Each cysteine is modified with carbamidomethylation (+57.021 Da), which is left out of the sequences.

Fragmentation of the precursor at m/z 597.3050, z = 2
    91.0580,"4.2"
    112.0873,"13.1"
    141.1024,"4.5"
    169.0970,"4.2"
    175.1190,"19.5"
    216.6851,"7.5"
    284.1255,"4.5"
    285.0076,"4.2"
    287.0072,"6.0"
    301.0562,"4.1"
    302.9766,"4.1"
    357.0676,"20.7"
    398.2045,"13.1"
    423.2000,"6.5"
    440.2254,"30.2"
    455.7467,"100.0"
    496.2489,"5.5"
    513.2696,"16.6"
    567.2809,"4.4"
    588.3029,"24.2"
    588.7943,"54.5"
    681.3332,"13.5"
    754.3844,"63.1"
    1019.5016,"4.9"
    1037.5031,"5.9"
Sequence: PADRPGSPPSGR
Estimated probability: 90%
Modified residues: none
Elemental formula: C49H80N18O17
Theoretical neutral mass: 1192.5949 Da
Error: +0.5 ppm
Bond coverage: 5 of 11
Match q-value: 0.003
Source protein: Phosphoribosyl-ATP pyrophosphatase (hisE, Q0RBH2)
Location: 3-14
Neutral mass: 1192.595 Da
Stretches of unproven order: P1-A2, P5-S7, P8-G11
Labelled peaks:
  455.7467 y9^2
  754.3844 y8
  588.7943 p-NH3^2
  440.2254 b4
  588.3029 p-H2O^2
  175.1190 y1
  681.3332 b7
  112.0873 immonium R-NH3
  423.2000 b4-NH3
  496.2489 y5-NH3
  141.1024 a2
  284.1255 b3
  169.0970 b2

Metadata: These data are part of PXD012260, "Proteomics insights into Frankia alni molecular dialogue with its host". The sample was sourced from Frankia alni ACN14a. Experimental condition: strain: ACN14a. The proteins underwent trypsin digestion. Measurements were performed with Q Exactive as the instrument.